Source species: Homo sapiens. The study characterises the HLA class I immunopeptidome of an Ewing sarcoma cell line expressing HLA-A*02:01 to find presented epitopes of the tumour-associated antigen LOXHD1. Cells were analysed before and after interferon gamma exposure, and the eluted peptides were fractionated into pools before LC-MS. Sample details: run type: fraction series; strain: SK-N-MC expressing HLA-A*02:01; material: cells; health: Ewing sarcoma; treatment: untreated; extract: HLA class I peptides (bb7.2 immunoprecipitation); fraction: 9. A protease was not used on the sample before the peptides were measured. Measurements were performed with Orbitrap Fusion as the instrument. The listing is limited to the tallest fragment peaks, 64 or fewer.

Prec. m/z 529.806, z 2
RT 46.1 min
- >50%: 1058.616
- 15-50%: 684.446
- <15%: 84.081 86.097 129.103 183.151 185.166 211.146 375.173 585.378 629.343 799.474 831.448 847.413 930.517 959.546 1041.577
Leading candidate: KMDPIISRV
Confidence: fairly high
Could also be: none
PTMs: none
Intensity explained: 28%
Bond coverage: 3 of 8
From protein: Protein BTG2 (BTG2, P78543)
Position in protein: 73-81
Stretches of unproven order: P4-V9
Assignments:
* 84.081 = imm. K-NH3
* 86.097 = imm. L/I
* 375.173 = b3
* 684.446 = y6
* 799.474 = y7
* 930.517 = y8